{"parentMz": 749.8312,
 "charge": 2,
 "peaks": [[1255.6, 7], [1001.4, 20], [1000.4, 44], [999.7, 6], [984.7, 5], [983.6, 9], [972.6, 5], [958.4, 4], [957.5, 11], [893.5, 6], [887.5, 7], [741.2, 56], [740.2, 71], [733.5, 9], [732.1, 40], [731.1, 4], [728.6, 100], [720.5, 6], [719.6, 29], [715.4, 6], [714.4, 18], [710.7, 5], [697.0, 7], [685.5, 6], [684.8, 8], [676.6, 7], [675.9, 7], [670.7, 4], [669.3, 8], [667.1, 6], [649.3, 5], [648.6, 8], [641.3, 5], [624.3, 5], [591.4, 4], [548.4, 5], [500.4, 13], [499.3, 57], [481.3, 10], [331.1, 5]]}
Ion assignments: -
Match: unidentified
Precursor neutral mass: 1497.648 Da

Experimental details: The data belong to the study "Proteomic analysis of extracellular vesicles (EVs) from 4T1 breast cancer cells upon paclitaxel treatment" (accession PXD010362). This sample is of Mus musculus origin. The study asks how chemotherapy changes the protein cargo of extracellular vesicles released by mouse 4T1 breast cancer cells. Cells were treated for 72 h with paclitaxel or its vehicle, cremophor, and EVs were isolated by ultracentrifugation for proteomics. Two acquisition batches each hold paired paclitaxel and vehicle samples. Sample conditions: strain: 4T1; material: extracellular vesicles; treatment: paclitaxel; time: 72 h; medium: EV-depleted medium with 5% FBS. The instrument was LTQ Orbitrap Elite. Expect fragment mass errors of up to 0.5 m/z.